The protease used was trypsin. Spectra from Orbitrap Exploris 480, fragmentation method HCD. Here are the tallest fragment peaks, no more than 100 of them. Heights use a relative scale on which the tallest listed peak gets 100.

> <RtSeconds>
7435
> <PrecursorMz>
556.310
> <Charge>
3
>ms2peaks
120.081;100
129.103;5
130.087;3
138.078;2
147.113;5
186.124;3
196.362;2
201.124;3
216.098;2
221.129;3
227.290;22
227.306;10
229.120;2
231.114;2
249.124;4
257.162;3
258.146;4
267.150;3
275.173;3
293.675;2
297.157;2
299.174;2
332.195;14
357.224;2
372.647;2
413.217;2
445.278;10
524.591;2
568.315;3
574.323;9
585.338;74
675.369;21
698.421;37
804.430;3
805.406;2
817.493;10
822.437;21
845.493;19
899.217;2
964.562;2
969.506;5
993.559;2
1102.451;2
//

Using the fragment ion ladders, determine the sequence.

The precursor ion (m/z 556.310, charge 3+) has a neutral mass of 1665.908 Da.

y ladder, starting at 19.018 for water plus a proton, read from the C-terminus:
y1 147.113: +128.095 = K
y2 275.173: +128.060 = Q
y3 332.195: +57.022 = G
y4 445.278: +113.083 = L/I
y5 574.323: +129.045 = E
y6 675.369: +101.046 = T
y7 822.437: +147.068 = F
y8 969.506: +147.069 = F
From the last y ion to the whole peptide (MH+): 697.41 = an unread stretch

b ions: N-terminus first, starting mass one proton (1.007):
b 357.224: +356.217 = an unread stretch
b 585.338: +228.114 = a gap, perhaps D + L/I, or E + V
b 698.421: +113.083 = L/I
b 845.493: +147.072 = F

Sequence with mass gaps: <gap 356.217><gap 228.114>LFFTELGQK. Leu and Ile weigh the same, so both are written L.

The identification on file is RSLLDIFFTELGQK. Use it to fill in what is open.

RSL accounts for the 356.217 gap (calc. 356.217).
LD accounts for the 228.114 gap (calc. 228.111).
Whole peptide: calculated 1665.909 Da, measured 1665.908.

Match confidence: 0.99
Peak labels: 120.081 (Imm-F) | 129.103 (y1-18) | 130.087 (y1-17) | 147.113 (y1) | 201.124 (int SL) | 221.129 (int FT-28) | 229.120 (int LD) | 231.114 (int FT-18) | 249.124 (int FT) | 257.162 (y2-18) | 258.146 (y2-17) | 275.173 (y2) | 299.174 (int LGQ) | 332.195 (y3) | 357.224 (b3) | 445.278 (y4) | 568.315 (b5-17) | 574.323 (y5) | 585.338 (b5) | 675.369 (y6) | 698.421 (b6) | 804.430 (y7-18) | 805.406 (y7-17) | 817.493 (a7) | 822.437 (y7) | 845.493 (b7) | 969.506 (y8)